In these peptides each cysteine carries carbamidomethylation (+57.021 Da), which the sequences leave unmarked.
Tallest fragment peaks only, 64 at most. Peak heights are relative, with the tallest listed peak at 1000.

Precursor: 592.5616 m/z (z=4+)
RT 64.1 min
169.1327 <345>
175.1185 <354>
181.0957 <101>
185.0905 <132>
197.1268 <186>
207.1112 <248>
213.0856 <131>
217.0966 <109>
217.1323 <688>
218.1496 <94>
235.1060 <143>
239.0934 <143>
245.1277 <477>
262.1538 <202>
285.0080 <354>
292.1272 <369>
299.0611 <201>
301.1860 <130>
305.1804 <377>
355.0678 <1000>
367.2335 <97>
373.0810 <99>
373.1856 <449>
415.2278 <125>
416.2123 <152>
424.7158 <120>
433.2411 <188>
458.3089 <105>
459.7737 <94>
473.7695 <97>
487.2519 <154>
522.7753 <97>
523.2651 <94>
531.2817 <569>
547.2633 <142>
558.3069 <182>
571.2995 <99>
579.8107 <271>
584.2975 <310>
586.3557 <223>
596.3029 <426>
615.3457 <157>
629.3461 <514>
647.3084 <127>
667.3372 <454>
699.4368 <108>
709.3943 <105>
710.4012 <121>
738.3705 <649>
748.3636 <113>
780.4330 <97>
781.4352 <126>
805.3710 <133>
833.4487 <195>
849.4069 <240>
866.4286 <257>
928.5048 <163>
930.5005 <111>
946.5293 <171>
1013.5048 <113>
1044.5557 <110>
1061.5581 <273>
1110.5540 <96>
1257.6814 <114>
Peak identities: 218.1496 y2 +AK | 305.1804 y3 +S | 433.2411 y4 +Q | 596.3029 y5 +Y | 667.3372 y6 +A | 738.3705 y7 +A | 866.4286 y8 +Q | 1013.5048 y9 +F | 1110.5540 y10 +P | 833.4487 b7 | 946.5293 b8 +I | 473.7695 b8^2+ | 1061.5581 b9 +D | 531.2817 b9^2+ | 579.8107 b10^2+ +P | 1257.6814 b11 +V | 629.3461 b11^2+ | 415.2278 y4-18 | 416.2123 y4-17 | 849.4069 y8-17 | 424.7158 y8-18^2+ | 547.2633 y10-17^2+ | 522.7753 b9-17^2+ | 571.2995 b10-17^2+ | 169.1327 int(PV-28) | 185.0905 int(DP-28) | 197.1268 int(PV) | 207.1112 int(AY-28) | 213.0856 int(DP) | 217.1323 int(PF-28) | 235.1060 int(AY) | 245.1277 int(PF) | 292.1272 int(YQ) | 373.1856 int(PFQ)
Proposed sequence: KGDKLYQIDPVPFQAAYQSAK
Probability: 99%
Alternative assignments: n/a
Mods: none
Calculated monoisotopic mass: 2366.2270 Da
Error: -4.1 ppm
Matched intensity: 62%
Backbone bonds with an ion: 13 of 20
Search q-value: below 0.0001
Taxon: Nitrospira moscoviensis
Likely co-fragmented peptide: RPLNVEAFVYPPDAGK (3+), giving 487.2519 y5 | 584.2975 y6 | 709.3943 b6 | 780.4330 b7

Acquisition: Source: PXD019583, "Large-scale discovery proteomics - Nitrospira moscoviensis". Origin (species): Nitrospira moscoviensis. The sample: run type: fraction series; strain: M-1; genome: NZ_CP011801.1; material: cells; medium: NOB mineral salts medium with nitrite; setting: membrane bioreactor, steady state; extract: soluble protein fraction, high pH reversed-phase fractionated; fraction: high pH fraction 6. Proteolysis was carried out with trypsin. Measured on Q Exactive.